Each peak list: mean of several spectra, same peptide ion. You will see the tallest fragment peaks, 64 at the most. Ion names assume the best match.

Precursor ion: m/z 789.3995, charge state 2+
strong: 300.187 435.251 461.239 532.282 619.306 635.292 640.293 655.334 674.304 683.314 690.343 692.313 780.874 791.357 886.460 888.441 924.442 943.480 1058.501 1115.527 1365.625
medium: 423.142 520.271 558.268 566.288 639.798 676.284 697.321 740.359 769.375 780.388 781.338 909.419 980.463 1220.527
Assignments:
  690.343 y7+
  683.314 y14++
  1115.527 y12+
  619.306 y6+
  943.480 y10+
  886.460 y9+
  780.874 precursor-NH3++
  635.292 b6+
  461.239 y4+
  692.313 b7+
  888.441 b9+
  1058.501 y11+
  532.282 y5+
  300.187 b3+
  640.293 y13++ isotope
  674.304 b7-H2O+
  1365.625 y14+
  639.798 y13++
  558.268 y12++
  780.388 precursor-H2O++
  423.142 internal-SYGD
  520.271 b5+
Interpretation: VLSYGDGPVASASAQR (confidence 0.99)
Mods: none
Calculated monoisotopic mass: 1576.7845 Da
Intensity explained: 73%
Bonds covered: 10 of 15

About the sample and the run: organism=Zea mays. The method of fragmentation was CID.